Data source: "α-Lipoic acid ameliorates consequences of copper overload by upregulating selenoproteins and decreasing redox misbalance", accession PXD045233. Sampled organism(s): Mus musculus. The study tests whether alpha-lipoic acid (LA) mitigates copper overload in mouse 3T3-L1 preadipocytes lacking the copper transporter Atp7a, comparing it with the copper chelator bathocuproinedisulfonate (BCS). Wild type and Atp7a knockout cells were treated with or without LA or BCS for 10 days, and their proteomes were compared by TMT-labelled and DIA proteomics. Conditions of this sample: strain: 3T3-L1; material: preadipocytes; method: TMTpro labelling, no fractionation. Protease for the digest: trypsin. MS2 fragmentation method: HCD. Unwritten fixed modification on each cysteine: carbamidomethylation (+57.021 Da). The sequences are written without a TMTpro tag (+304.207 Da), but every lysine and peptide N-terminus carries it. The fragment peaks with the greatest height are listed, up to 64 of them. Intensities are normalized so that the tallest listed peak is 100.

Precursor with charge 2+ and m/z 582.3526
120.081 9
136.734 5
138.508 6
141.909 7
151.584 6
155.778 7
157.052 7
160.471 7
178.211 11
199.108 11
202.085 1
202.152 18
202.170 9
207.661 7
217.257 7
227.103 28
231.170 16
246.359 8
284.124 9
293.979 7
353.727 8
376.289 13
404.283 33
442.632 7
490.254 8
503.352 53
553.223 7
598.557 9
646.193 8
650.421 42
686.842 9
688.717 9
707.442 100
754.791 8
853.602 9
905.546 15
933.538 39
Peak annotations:
  231.170 y2+
  404.283 b1+
  503.352 b2+
  650.421 b3+
  707.442 b4+
  933.538 b6+
  376.289 a1+
  905.546 a6+
  199.108 PE-CO internal
  227.103 PE internal
  284.124 GPE internal
  120.081 immonium F
Proposed peptide: VVFGPELV
Confidence: 0.98
Next best: -
PTMs: only the fixed ones
Calculated mass: 1162.6923 Da
Bonds covered: 5 of 7
Protein match: Major vault protein (Mvp, Q9EQK5)
Position in protein: 480-487
Precursor neutral mass: 1162.691 Da
Residues the ladder does not order: P5-E6, L7-V8